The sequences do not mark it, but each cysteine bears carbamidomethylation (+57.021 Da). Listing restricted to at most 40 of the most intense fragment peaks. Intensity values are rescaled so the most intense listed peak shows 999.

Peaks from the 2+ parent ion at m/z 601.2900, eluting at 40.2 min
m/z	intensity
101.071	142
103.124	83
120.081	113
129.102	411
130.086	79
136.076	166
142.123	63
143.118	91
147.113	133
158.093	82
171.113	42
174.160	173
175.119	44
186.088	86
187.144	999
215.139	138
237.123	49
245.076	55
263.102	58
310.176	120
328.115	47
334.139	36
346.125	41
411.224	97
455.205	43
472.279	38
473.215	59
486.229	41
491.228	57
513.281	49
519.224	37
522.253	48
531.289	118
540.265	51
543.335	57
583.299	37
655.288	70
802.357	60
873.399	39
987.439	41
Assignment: TLNAFDETYK (confidence 99%)
Chemical formula: C54H80N12O19 | Error: -0.7 ppm | Intensity explained: 71% | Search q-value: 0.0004 | From protein: Presequence protease, mitochondrial (CG3107, Q9V9E3) | Residues whose order the peaks leave open: T1-L2
Peak labels: 147.11 is y(1); 310.18 is y(2); 411.22 is y(3); 540.27 is y(4); 655.29 is y(5); 802.36 is y(6); 873.40 is y(7); 987.44 is y(8); 215.14 is b(2); 129.10 is y(1)-H2O; 130.09 is y(1)-NH3; 522.25 is y(4)-H2O; 187.14 is a(2); 158.09 is internal-NA-CO; 186.09 is internal-NA; 245.08 is internal-DE; 263.10 is internal-FD; 328.12 is internal-DET-H2O; 334.14 is internal-AFD; 346.13 is internal-DET; 120.08 is F immonium; 136.08 is Y immonium

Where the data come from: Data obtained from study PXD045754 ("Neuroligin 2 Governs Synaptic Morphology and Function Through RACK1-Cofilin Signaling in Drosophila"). The biological material was derived from Drosophila melanogaster. Sample details: extract: affinity pull-down. Digestion of the proteins employed trypsin. Spectra from Q Exactive, fragmentation method HCD.